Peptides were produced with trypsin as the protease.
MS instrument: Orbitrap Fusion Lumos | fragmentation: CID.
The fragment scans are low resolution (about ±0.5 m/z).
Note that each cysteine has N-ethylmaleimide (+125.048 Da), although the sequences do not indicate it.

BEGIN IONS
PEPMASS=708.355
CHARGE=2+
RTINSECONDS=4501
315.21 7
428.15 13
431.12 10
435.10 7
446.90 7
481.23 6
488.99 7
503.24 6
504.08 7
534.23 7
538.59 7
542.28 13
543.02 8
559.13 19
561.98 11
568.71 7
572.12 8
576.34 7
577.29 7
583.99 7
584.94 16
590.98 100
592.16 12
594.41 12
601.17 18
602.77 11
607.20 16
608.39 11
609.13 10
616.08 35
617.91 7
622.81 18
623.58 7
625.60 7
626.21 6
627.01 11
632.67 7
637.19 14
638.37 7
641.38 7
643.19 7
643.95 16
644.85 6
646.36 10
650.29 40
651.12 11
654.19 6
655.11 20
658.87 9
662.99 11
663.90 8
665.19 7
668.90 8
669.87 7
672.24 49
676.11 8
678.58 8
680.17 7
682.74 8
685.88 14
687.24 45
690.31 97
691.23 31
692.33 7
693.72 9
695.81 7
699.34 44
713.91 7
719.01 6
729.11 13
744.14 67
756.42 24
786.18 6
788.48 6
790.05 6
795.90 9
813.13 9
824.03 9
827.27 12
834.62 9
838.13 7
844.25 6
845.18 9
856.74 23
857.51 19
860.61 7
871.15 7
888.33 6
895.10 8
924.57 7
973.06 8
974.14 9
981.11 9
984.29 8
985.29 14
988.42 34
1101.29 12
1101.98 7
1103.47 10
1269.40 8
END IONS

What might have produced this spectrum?
SNILMLGPTGCGK 99%

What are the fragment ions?
488.99 y4, 687.24 y6 +PT, 744.14 y7 +G, 988.42 y9 +ML, 1101.29 y10 +L, 315.21 b3 +SNI, 428.15 b4 +L, 559.13 b5 +M, 672.24 b6 +L, 729.11 b7 +G, 984.29 b10 +PTG, 1269.40 b12 +CG, 572.12 y5-H2O, 654.19 b6-H2O, 542.28 b5-NH3 or y10-H2O^2, 699.34 prec-H2O^2

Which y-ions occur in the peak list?
y4, y6, y7, y9 and y10.